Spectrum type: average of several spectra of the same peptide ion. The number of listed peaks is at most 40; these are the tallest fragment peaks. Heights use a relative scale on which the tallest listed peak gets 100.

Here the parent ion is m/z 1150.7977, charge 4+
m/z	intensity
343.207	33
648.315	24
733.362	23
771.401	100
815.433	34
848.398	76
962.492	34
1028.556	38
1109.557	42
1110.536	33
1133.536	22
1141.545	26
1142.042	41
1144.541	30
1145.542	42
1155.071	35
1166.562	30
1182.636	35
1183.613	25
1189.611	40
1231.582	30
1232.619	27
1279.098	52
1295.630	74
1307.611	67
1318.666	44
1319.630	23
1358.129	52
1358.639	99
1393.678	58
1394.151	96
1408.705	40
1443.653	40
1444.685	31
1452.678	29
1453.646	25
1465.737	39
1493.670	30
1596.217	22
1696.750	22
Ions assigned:
y3: 343.207
b11²⁺: 648.315
b13²⁺: 733.362
y7: 771.401
b7: 815.433
b15-H2O²⁺: 848.398
b8: 962.492
b9: 1109.557
y31³⁺: 1145.542
b10: 1166.562
y11: 1183.613
y21²⁺: 1231.582
b11: 1295.630
b12: 1408.705
b26-NH3²⁺: 1443.653
b13: 1465.737
Ranked matches:
1. TIDRIESFFGELGFTVATGPEIEDDYHN(deam)FDALN(deam)IPGHHPAR [high, 90%]
Modifications: deamidation on N28 and deamidation on N33
Calculated monoisotopic mass: 4599.1619 Da
Explained intensity: 41%
Bond coverage: 11 of 40
Species: Escherichia coli

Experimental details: The biological material was derived from Escherichia coli. Fragment ions were generated by HCD.